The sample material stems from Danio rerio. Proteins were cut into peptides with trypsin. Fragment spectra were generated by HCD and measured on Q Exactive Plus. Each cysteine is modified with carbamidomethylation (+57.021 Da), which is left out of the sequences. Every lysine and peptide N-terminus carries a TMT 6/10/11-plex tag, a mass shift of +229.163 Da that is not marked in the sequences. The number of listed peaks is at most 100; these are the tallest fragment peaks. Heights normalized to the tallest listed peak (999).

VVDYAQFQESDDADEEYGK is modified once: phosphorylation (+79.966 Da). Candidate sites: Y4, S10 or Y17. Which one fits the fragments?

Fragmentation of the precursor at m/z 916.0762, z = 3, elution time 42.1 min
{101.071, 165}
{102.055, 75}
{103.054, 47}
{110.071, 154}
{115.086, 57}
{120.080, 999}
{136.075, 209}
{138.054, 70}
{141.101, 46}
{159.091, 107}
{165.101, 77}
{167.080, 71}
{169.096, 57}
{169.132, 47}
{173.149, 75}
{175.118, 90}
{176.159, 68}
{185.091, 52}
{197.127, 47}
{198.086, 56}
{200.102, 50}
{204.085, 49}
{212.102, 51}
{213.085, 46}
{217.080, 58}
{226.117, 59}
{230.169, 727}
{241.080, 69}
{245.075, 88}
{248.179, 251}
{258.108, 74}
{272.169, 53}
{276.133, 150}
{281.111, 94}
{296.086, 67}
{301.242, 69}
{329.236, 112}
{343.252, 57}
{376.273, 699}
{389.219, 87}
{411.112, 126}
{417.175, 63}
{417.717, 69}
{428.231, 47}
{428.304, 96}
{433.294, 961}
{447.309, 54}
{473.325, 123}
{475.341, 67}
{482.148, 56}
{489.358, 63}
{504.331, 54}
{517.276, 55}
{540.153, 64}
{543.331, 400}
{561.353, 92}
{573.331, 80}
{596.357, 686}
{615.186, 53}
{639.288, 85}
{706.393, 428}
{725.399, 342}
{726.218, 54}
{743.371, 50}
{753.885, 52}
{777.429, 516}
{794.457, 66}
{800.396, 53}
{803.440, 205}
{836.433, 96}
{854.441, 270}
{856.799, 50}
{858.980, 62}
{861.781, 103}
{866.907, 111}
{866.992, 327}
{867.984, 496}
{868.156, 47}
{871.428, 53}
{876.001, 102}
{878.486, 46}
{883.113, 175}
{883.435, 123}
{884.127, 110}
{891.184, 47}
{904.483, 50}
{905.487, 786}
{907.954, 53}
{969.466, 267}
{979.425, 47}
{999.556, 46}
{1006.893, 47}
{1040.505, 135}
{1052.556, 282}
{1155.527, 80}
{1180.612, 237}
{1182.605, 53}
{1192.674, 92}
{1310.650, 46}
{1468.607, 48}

Compatible with b4 at 706.393, b5 at 777.429 and b6 at 905.487: S10. Not compatible: Y4. Putting the modification on S10 matches y3 at 596.357, y4 at 725.399 and y5 at 854.441; putting it on Y17 does not. Position of the modification: S10. Written out: VVDYAQFQES[Phospho]DDADEEYGK.

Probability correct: 99%
Peaks accounted for:
- 101.071: imm(Q)
- 102.055: imm(E)
- 120.080: imm(F)
- 136.075: imm(Y)
- 200.102: int(AQ)
- 217.080: int(DE-CO)
- 230.169: intact tag
- 245.075: int(DE)
- 258.108: int(QE)
- 276.133: int(QF)
- 301.242: a1
- 329.236: b1
- 376.273: y1
- 428.304: b2
- 433.294: y2
- 543.331: b3
- 596.357: y3
- 706.393: b4
- 725.399: y4
- 777.429: b5
- 836.433: y5-H2O
- 854.441: y5
- 905.487: b6
- 969.466: y6
- 1040.505: y7
- 1052.556: b7
- 1155.527: y8
- 1180.612: b8
- 1468.607: y11-H3PO4